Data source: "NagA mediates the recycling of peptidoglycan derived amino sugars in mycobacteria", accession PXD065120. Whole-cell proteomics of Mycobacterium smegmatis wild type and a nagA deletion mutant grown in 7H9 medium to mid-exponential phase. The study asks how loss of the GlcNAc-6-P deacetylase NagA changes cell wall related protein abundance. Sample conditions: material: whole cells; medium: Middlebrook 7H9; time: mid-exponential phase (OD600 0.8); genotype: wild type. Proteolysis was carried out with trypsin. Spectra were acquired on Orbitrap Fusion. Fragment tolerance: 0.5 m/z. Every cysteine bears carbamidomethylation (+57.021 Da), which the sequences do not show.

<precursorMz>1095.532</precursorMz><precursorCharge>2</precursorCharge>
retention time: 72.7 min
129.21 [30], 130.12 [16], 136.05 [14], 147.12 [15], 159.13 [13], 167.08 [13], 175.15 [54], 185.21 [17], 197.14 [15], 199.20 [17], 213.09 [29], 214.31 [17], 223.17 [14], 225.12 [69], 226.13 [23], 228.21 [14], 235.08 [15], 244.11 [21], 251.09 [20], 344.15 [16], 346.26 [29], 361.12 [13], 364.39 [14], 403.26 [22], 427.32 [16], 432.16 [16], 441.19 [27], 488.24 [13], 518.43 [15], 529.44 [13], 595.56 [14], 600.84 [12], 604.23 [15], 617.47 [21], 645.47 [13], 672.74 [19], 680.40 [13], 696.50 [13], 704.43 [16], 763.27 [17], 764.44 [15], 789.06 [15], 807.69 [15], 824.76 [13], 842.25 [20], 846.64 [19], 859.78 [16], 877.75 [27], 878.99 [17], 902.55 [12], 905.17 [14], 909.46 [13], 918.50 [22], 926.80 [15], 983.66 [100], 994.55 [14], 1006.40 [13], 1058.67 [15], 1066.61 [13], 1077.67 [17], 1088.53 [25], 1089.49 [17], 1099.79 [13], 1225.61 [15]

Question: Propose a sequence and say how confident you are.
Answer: {"SHPDLDVNSHGLTLWDLDR": 0.99}

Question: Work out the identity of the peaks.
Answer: 159.13: Imm-W; 175.15: y1; 197.14: a2; 225.12: b2; 403.26: y3; 518.43: y4; 704.43: y5; 918.50: y7; 983.66: y17^2; 1088.53: y9; 1089.49: y9 iso1; 1225.61: y10